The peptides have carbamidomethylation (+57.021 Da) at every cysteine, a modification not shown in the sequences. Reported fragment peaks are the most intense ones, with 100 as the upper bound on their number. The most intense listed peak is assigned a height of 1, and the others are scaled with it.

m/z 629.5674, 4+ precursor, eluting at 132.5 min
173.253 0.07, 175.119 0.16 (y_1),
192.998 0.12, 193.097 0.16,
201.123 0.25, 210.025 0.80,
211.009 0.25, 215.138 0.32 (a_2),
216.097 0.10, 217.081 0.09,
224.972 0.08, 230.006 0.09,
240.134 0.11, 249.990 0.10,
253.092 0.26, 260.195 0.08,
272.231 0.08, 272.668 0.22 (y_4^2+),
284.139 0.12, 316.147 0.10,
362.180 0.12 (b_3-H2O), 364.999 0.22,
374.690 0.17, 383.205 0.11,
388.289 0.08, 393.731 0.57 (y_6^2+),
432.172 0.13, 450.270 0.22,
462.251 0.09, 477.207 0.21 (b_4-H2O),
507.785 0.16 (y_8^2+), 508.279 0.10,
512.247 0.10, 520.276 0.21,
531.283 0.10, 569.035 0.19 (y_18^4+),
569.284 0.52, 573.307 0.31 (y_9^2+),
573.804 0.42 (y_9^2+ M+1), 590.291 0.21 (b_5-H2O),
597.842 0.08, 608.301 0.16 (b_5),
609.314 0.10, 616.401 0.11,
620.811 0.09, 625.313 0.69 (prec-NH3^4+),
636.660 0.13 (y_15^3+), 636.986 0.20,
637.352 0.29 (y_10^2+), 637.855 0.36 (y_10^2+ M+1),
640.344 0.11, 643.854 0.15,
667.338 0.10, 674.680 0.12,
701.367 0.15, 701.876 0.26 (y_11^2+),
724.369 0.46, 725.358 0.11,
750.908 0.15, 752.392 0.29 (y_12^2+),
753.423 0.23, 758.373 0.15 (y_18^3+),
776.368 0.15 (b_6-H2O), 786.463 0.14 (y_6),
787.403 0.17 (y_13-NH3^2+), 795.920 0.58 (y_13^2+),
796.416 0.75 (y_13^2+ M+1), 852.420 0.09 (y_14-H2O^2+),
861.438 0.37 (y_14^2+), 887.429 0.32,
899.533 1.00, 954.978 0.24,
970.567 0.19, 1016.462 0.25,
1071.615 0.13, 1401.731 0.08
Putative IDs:
  EIHDLWMSTEKMLDLENRVR: 99%
Mods: none
Elemental formula: C108H175N31O34S2
Monoisotopic mass: 2514.2359 Da
From protein: Uncharacterized protein (ECC02_009156, A0A7J6XUY3)
Protein positions: 63-82

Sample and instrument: Species in the dataset: Leishmania tarentolae and Trypanosoma cruzi cruzi. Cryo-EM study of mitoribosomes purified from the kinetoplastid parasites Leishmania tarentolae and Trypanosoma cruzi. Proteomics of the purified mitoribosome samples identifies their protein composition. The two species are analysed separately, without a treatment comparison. Proteins precipitated in cold ammonium acetate/methanol, digested with trypsin, analysed by nanoLC-MS/MS on a Q Exactive Plus with EASY-nanoLC 1000, label-free. Proteolytic enzyme: trypsin.